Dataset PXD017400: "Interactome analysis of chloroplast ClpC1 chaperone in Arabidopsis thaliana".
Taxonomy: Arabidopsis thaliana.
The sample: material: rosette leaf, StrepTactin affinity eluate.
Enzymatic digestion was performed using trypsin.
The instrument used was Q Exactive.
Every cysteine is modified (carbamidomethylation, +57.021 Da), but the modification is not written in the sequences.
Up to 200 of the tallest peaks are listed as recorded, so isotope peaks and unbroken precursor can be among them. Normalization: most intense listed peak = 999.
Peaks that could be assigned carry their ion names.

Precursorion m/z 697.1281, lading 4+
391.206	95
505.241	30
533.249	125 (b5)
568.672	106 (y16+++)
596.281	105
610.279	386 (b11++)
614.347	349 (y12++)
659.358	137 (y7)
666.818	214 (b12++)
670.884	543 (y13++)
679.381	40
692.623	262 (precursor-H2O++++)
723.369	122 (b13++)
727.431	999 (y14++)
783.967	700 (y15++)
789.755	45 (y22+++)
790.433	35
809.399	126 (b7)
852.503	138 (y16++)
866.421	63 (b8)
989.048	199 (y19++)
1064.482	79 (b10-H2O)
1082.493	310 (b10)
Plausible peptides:
1) (-17.03)-QLGHNYIGSEHLLLGLLREGEGVAAR (very likely)
Monoisotopic mass: 2784.4671 Da; Explained intensity: 94%; Cleavages seen: 10 of 25